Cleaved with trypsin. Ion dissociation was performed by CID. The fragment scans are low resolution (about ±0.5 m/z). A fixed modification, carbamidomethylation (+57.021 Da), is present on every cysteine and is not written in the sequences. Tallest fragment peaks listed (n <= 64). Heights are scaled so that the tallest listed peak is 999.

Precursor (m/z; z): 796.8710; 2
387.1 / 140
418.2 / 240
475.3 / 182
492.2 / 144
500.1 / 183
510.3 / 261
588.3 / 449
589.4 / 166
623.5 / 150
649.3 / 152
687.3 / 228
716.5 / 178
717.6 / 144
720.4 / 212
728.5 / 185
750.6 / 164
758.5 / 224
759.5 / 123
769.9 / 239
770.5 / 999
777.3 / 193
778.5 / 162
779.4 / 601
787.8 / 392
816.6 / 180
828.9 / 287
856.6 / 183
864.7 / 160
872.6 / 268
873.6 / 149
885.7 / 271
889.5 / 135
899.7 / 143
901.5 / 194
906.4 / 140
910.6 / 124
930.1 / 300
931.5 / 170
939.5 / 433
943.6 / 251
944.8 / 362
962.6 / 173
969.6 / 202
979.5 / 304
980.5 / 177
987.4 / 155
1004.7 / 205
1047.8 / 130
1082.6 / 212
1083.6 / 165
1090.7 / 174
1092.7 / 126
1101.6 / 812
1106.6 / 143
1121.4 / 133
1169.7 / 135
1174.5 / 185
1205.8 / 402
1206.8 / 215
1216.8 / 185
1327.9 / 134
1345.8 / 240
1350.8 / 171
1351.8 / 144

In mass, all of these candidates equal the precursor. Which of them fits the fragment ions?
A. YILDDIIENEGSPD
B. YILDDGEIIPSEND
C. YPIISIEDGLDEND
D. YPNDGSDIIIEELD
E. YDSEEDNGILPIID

C.

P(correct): 0.99
Labelled peaks: 492.2 y4, 777.3 y7, 906.4 y8, 1106.6 y10, 687.3 b6, 816.6 b7, 931.5 b8, 1101.6 b10, 1216.8 b11, 1345.8 b12, 787.8 precursor-H2O^2+